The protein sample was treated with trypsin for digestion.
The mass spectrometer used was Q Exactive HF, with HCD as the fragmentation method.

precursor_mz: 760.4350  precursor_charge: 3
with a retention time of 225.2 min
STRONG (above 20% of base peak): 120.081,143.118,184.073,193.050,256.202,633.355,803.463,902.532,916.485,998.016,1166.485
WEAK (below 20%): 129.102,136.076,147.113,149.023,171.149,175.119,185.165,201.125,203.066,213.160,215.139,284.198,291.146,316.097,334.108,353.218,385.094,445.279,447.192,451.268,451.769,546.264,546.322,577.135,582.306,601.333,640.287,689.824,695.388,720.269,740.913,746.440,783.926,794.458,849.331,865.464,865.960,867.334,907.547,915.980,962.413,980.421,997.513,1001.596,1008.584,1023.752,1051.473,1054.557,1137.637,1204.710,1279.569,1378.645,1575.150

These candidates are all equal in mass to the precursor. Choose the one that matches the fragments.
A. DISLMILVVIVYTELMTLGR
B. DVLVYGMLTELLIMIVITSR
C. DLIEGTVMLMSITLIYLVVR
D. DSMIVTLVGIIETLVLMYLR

D - DSMIVTLVGIIETLVLMYLR. The matched b and y ions number 1 for A, 1 for B, 1 for C and 13 for D.

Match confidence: 99%
Peaks accounted for: 916.485 [b9] | 136.076 [Imm-Y] | 794.458 [y6] | 695.388 [y5] | 334.108 [b3] | 447.192 [b4] | 1008.584 [y8] | 582.306 [y4] | 175.119 [y1] | 316.097 [b3-H2O] | 451.268 [y3] | 1137.637 [y9] | 546.264 [b5] | 907.547 [y7] | 203.066 [b2]
Further peaks fit a co-eluting peptide: SGETEDTFIADLVVGLSTGQIK, charge 3, m/z 760.73; its peaks: 147.113 [y1] | 445.279 [y4] | 546.322 [y5] | 633.355 [y6] | 720.269 [b7] | 746.440 [y7] | 803.463 [y8] | 867.334 [b8] | 902.532 [y9] | 980.421 [b9] | 1001.596 [y10] | 1166.485 [b11] | 1279.569 [b12] | 1378.645 [b13]